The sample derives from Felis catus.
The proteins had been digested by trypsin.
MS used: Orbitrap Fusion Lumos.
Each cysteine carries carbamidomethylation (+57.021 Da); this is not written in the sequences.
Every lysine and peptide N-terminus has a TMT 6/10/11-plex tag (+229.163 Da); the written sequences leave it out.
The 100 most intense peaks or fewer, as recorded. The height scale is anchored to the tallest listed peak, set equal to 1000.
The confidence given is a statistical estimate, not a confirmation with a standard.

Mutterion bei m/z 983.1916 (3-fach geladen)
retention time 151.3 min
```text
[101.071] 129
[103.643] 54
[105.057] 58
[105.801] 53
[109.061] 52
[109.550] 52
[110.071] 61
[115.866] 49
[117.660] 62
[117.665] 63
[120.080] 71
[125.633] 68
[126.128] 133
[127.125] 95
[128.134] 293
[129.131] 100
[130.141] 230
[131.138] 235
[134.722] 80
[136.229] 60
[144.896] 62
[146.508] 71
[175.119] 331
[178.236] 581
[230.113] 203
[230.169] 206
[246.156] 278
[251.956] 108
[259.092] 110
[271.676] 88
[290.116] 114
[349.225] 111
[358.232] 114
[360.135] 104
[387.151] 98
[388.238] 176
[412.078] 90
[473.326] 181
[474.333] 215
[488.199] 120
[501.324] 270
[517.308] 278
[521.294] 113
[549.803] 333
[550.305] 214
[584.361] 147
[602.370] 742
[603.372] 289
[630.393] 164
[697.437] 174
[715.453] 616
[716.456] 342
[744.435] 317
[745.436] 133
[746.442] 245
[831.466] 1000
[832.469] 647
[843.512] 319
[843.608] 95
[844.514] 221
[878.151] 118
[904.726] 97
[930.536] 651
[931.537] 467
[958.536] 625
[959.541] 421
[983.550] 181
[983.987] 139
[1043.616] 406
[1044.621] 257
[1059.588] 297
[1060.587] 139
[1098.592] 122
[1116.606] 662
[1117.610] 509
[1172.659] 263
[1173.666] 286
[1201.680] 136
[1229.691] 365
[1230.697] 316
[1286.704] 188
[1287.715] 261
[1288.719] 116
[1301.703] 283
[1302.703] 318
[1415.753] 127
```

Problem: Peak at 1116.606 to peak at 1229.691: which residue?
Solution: Measured gap 113.085 versus residue mass 113.084: a match to leucine or isoleucine (L/I).

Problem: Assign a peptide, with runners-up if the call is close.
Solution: GTITIQDTGIGMTQEELVSNLGTIAR (high)

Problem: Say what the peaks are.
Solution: 101.071 = imm. Q | 126.128 = reporter | 127.125 = reporter | 128.134 = reporter | 129.131 = reporter | 130.141 = reporter | 131.138 = reporter | 175.119 = y1 | 230.113 = int(TQ) | 230.169 = whole tag | 246.156 = y2 | 259.092 = int(EE) | 290.116 = int(GMT) | 387.151 = int(QEE) | 388.238 = b2 | 473.326 = a3 | 488.199 = int(TQEE) | 501.324 = b3 | 517.308 = y5 | 584.361 = b4-H2O | 602.370 = b4 | 603.372 = b4 13C | 630.393 = y6 | 697.437 = b5-H2O | 715.453 = b5 | 716.456 = b5 13C | 744.435 = y7 | 745.436 = y7 13C | 831.466 = y8 | 832.469 = y8 13C | 843.512 = b6 | 844.514 = b6 13C | 930.536 = y9 | 931.537 = y9 13C | 958.536 = b7 | 959.541 = b7 13C | 1043.616 = y10 | 1044.621 = y10 13C | 1059.588 = b8 | 1060.587 = b8 13C | 1098.592 = b9-H2O | 1116.606 = b9 | 1117.610 = b9 13C | 1172.659 = y11 | 1173.666 = y11 13C | 1229.691 = b10 | 1230.697 = b10 13C | 1286.704 = b11 | 1287.715 = b11 13C | 1288.719 = b11 13C2 | 1301.703 = y12 | 1302.703 = y12 13C

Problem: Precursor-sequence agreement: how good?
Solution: -0.2 ppm, based on a calculated m/z of 983.1918.

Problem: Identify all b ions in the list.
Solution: b2, b3, b4, b5, b6, b7, b8, b9, b10 and b11.